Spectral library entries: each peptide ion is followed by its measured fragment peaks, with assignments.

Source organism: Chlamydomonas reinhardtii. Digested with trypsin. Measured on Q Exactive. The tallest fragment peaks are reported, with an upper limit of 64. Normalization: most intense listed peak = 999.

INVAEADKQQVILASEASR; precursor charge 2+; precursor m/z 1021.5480
(215.276 321) / (221.744 519) / (228.134 933) "b(2)"
(262.150 341) "y(2)" / (392.214 317) / (393.121 335)
(398.244 366) "b(4)" / (549.258 738) "y(5)" / (589.782 340)
(733.382 625) "y(7)" / (846.468 634) "y(8)" / (1073.596 677) "y(10)"
(1201.653 999) "y(11)" / (1329.751 965) "y(12)" / (1345.609 412)
(1515.813 783) "y(14)" / (1645.868 514)
Conf.: 99%

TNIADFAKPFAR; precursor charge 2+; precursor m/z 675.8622
(99.582 87) / (113.334 107) / (157.551 100)
(178.053 120) / (181.062 119) / (200.140 145) "internal AK"
(202.262 96) / (210.025 373) / (216.098 999) "b(2)"
(306.919 109) / (329.181 292) "b(3)" / (490.277 520) "y(4)"
(689.414 233) "y(6)" / (836.478 411) "y(7)" / (951.506 382) "y(8)"
(1011.332 117) / (1022.547 607) "y(9)" / (1023.534 140)
(1143.966 128) / (1260.600 122) / (1267.908 117)
Conf.: 99%

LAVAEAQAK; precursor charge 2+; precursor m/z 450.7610
(71.087 12) / (72.081 531) "imm(V)" / (74.277 12)
(82.557 11) / (84.143 11) / (86.097 999) "imm(L/I)"
(97.131 11) / (97.729 47) / (101.072 30) "imm(Q)"
(119.918 11) / (121.236 12) / (129.102 26) "y(1)-H2O"
(130.087 14) "y(1)-NH3" / (143.118 146) "internal AV-CO" / (147.113 26) "y(1)"
(150.226 13) / (157.134 599) "a(2)" / (171.113 146) "internal AV"
(171.126 15) / (173.092 17) "internal AE-CO" / (185.129 658) "b(2)"
(197.014 20) / (200.104 31) "internal AQ" / (201.088 63) "internal AE"
(203.060 18) / (218.151 75) "y(2)" / (223.462 12)
(239.176 32) / (271.140 30) "internal AQA" / (272.126 24) "internal AEA"
(284.196 69) "b(3)" / (289.151 14) / (300.157 26) "internal VAE"
(311.137 23) "internal EAQ-H2O" / (328.198 35) "y(3)-H2O" / (329.145 21) "internal EAQ"
(329.182 26) "y(3)-NH3" / (346.164 13) / (346.209 45) "y(3)"
(358.701 14) "y(7)²⁺" / (370.119 13) / (371.193 39) "internal AVAE"
(400.183 48) "internal AEAQ" / (417.247 117) "y(4)" / (471.222 12)
(482.231 13) / (520.969 13) / (528.275 16) "y(5)-H2O"
(546.289 120) "y(5)" / (600.298 15) "y(6)-NH3" / (617.325 253) "y(6)"
(707.224 15) / (716.396 123) "y(7)" / (787.434 24) "y(8)"
Conf.: 99%

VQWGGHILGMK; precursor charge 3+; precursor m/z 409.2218
(84.960 137) / (86.097 491) "imm(L/I)" / (101.071 70) "imm(Q)"
(104.053 234) "imm(M)" / (110.072 190) "imm(H)" / (117.103 621)
(120.081 68) / (129.102 652) "y(1)-H2O" / (130.065 204)
(130.086 428) "y(1)-NH3" / (132.081 197) / (133.018 56)
(147.113 471) "y(1)" / (159.092 616) "imm(W)" / (161.012 999)
(161.025 76) / (170.060 96) / (179.001 82)
(179.023 632) / (194.082 148) / (197.012 404)
(199.181 51) / (204.135 121) / (211.108 320) "b(2)-NH3"
(213.005 61) / (215.023 142) / (227.081 54)
(228.134 329) "b(2)" / (239.162 48) / (252.110 128) "internal GGH"
(254.990 75) / (269.141 63) / (270.123 147)
(278.153 116) "y(2)" / (283.112 54) / (287.152 89)
(297.135 53) / (301.038 239) / (302.118 57)
(305.165 76) / (308.172 47) "internal GHI" / (319.049 111)
(335.175 379) "y(3)" / (365.191 106) "internal GGHI" / (378.215 51) "y(7)²⁺"
(393.167 64) / (406.726 138) "y(8)²⁺" / (421.160 161)
(448.260 367) "y(4)" / (478.277 50) / (491.250 95) "y(9)-NH3²⁺"
(506.249 63) / (534.248 86) / (535.297 81)
(549.222 136) / (555.284 104) "y(10)-NH3²⁺" / (561.342 211) "y(5)"
(566.343 131) / (637.417 61) / (662.302 76)
(665.404 79) / (704.352 172) / (755.431 50) "y(7)"
(812.445 231) "y(8)"
Conf.: 99%